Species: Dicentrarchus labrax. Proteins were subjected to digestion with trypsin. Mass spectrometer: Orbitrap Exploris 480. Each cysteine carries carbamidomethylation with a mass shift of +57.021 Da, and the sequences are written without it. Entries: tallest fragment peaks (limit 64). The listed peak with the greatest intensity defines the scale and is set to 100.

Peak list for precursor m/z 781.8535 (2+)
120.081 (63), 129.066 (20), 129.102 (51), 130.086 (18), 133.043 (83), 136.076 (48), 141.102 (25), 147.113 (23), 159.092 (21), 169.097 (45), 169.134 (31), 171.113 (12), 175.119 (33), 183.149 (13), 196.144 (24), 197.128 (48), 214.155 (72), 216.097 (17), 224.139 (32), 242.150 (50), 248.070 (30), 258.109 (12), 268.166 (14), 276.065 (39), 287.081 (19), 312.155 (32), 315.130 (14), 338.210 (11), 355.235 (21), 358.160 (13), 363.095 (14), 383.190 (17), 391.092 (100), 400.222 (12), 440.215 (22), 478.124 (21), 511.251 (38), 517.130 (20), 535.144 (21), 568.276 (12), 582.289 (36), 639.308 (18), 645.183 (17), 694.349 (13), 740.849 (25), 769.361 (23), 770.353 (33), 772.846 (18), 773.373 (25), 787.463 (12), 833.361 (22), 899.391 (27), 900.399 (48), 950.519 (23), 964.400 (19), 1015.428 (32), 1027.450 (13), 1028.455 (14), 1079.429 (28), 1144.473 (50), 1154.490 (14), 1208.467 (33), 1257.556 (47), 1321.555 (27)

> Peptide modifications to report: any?
Yes. Modification(s): oxidation on M11.

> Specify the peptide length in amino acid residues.
12 residues.

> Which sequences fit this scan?
QLIEDMSNYFM(+15.99)R (0.90) or QLIEDM(+15.99)SNYFMR (0.10)
Same sequence; the site is what is uncertain.

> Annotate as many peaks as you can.
120.081,F immonium
136.076,Y immonium
175.119,y(1)
214.155,a(2)
224.139,b(2)-18
242.150,b(2)
338.210,b(3)-17
355.235,b(3)
358.160,int(IED)
769.361,y(6)-64
772.846,parent-18^2+
833.361,y(6)
900.399,y(7)-64
964.400,y(7)
1015.428,y(8)-64
1079.429,y(8)
1144.473,y(9)-64
1208.467,y(9)
1257.556,y(10)-64
1321.555,y(10)